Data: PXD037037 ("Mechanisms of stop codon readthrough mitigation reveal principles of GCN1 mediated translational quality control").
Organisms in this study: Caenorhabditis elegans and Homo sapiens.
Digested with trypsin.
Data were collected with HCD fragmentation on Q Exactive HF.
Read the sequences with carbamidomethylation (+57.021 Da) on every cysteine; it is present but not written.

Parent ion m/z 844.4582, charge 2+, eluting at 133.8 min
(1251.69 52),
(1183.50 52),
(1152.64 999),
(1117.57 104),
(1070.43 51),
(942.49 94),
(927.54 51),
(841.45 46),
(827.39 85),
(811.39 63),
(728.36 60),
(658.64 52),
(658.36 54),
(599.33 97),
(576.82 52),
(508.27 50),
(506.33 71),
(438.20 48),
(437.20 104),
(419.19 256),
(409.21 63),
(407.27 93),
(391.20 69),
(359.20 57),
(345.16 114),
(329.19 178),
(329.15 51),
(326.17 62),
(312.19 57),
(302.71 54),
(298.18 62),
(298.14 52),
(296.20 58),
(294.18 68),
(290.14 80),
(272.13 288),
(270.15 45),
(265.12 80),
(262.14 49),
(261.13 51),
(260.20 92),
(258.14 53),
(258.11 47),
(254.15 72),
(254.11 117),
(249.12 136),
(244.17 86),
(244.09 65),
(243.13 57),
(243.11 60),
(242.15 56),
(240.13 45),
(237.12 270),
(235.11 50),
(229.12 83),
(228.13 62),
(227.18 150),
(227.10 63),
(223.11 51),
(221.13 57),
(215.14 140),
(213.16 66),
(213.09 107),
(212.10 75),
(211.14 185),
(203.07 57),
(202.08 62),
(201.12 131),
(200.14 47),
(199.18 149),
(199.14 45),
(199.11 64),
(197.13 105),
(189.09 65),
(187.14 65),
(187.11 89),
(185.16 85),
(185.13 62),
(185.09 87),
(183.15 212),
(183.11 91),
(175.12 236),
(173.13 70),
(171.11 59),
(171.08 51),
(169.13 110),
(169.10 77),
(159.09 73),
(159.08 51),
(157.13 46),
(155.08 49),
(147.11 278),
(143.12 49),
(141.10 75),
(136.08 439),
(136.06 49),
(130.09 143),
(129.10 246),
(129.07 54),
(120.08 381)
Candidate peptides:
- STTFVPITLEGNVPGR (confidence 0.99)
Mods: none | Theoretical neutral mass: 1686.8941 Da | Precursor mass error: +4.6 ppm | Cleavages seen: 10 of 15 | Species: Caenorhabditis elegans | Neutral mass: 1686.902 Da | Residues whose order the peaks leave open: S1-T2, P6-I7, G11-V13, P14-G15
Peak annotations: 175.12 (y1+) | 329.19 (y3+) | 599.33 (y6+) | 728.36 (y7+) | 841.45 (y8+) | 942.49 (y9+) | 1152.64 (y11+) | 576.82 (y11++) | 1251.69 (y12+) | 189.09 (b2+) | 290.14 (b3+) | 437.20 (b4+) | 171.08 (b2-H2O+) | 272.13 (b3-H2O+) | 419.19 (b4-H2O+) | 262.14 (a3+) | 409.21 (a4+) | 254.15 (int VPG) | 294.18 (int PIT-H2O) | 312.19 (int PIT) | 120.08 (imm. F)